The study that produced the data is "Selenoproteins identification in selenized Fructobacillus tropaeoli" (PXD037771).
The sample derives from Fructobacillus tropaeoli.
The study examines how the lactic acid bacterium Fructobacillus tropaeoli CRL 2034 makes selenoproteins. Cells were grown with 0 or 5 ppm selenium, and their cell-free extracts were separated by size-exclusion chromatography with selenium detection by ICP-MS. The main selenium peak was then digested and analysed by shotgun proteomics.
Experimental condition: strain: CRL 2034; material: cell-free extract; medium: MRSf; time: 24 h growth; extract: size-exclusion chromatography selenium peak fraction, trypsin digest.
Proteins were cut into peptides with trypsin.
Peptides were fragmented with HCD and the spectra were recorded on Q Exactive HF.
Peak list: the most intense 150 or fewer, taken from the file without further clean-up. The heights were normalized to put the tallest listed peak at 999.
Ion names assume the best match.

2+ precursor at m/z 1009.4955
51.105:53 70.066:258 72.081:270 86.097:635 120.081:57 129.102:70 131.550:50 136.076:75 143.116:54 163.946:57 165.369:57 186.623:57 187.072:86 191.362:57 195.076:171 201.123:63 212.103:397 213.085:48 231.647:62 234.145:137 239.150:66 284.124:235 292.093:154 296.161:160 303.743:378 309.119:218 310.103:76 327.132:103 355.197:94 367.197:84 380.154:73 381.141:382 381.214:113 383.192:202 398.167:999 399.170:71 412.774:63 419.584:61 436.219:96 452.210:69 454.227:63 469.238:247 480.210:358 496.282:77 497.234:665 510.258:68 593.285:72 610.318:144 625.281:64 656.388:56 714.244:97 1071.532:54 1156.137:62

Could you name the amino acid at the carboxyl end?
Lysine, i.e. K.

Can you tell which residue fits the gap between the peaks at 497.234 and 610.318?
Spacing 113.084 -> leucine or isoleucine (L/I), residue mass 113.084.

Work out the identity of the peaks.
y2 at 234.145, y3 at 381.214, y4 at 510.258, y5 at 625.281, b2 at 212.103, b3 at 327.132, b4 at 398.167, b5 at 497.234, b6 at 610.318, y1-18 at 129.102, b2-17 at 195.076, b3-18 at 309.119, b3-17 at 310.103, b4-18 at 380.154, b4-17 at 381.141, b5-17 at 480.210, b6-17 at 593.285, a5 at 469.238, internal-DA at 187.072, internal-PD at 213.085, internal-PDA at 284.124, internal-PDAV at 383.192, P immonium at 70.066, V immonium at 72.081, L/I immonium at 86.097, F immonium at 120.081, b4+i at 399.170

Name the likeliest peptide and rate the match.
NPDAVIWQADAIVDEFSK
Estimated confidence: 99%
Lower-ranked matches: none

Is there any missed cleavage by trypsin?
Count: 0.